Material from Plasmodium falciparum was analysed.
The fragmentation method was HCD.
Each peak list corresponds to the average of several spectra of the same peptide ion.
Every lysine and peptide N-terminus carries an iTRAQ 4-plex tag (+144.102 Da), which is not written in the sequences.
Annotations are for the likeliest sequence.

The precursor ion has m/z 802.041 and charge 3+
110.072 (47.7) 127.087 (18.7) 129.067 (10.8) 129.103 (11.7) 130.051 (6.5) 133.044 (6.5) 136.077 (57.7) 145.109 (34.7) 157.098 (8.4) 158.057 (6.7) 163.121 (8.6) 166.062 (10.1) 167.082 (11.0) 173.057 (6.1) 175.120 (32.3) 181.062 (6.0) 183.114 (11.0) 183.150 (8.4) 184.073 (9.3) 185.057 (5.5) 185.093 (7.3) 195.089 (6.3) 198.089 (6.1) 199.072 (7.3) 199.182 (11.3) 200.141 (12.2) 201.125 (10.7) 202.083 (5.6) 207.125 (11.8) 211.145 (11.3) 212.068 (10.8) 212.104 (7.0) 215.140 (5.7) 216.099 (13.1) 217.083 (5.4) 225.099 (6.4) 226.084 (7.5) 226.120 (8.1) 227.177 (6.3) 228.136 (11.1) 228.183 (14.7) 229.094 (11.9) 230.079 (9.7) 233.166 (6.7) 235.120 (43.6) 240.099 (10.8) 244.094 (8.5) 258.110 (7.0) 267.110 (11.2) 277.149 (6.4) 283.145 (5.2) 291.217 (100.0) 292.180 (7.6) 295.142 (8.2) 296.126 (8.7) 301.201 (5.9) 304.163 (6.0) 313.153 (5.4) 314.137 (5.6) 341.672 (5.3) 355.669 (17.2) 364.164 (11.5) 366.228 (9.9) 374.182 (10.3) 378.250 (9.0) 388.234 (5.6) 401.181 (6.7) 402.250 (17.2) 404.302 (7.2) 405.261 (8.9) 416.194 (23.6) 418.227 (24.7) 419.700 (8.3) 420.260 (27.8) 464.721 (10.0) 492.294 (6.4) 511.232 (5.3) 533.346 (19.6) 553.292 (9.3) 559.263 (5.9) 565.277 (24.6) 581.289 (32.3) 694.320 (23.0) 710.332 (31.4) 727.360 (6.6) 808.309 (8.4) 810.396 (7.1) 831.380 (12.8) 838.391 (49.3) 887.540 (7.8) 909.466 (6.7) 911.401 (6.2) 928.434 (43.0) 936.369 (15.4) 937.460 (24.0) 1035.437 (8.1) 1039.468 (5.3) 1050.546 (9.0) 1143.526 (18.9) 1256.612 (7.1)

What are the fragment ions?
y1 at 175.120; y2 at 304.163; y4 at 565.277; y4^2+ at 283.145; y5 at 694.320; y6 at 831.380; y6^2+ at 416.194; y7 at 928.434; y7^2+ at 464.721; y9 at 1143.526; y10 at 1256.612; b1 at 292.180; b5 at 808.309; b6 at 936.369; b7 at 1035.437; y3-17 at 401.181; y7-17 at 911.401; y8-17 at 1039.468; b3-98 at 418.227; b4-98 at 581.289; b5-98 at 710.332; b6-98 at 838.391; b7-98 at 937.460; b8-98 at 1050.546; internal-SQP-18 at 295.142; internal-SQP at 313.153; internal-PHE at 364.164; internal-PHEF at 511.232; imm(H) at 110.072; imm(Y) at 136.077; intact tag at 145.109

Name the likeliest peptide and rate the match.
1) FGS(+79.97)YEQVLISQPHEFNER	99%

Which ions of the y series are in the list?
y1, y2, y4, y5, y6, y7, y9 and y10.